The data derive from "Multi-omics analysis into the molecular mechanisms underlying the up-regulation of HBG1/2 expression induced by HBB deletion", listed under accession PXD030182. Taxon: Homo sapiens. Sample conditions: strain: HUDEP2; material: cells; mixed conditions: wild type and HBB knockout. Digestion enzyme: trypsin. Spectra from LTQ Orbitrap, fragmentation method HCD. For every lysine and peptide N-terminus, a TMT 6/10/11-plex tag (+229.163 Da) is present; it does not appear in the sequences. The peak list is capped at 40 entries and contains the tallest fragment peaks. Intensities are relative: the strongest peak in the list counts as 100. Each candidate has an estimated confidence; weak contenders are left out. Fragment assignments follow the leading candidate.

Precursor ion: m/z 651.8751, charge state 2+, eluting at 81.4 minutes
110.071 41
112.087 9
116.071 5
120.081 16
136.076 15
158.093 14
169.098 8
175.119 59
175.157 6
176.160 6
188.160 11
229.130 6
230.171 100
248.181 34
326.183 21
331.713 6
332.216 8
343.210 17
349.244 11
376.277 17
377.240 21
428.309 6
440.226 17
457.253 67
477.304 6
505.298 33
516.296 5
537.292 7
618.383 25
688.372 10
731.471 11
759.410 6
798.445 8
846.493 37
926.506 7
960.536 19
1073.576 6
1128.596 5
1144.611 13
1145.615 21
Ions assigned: 112.087 [R-NH3 immonium] | 120.081 [F immonium] | 158.093 [y1-NH3] | 169.098 [int. PA] | 175.119 [y1] | 229.130 [y4++] | 230.171 [cleaved tag] | 326.183 [y3-NH3] | 343.210 [y3] | 349.244 [a1] | 377.240 [b1] | 440.226 [y4-NH3] | 457.253 [y4] | 477.304 [a2] | 505.298 [b2] | 618.383 [b3] | 731.471 [b4] | 798.445 [y7] | 846.493 [b5] | 926.506 [y8] | 960.536 [b6]
Candidate: FQLLDNPAR (99%)
Calculated monoisotopic mass: 1301.7295 Da
Explained intensity: 69%
Cleavages seen: 7 of 8
Protein: 26S proteasome non-ATPase regulatory subunit 1 (PSMD1, Q99460)
Taxon: Homo sapiens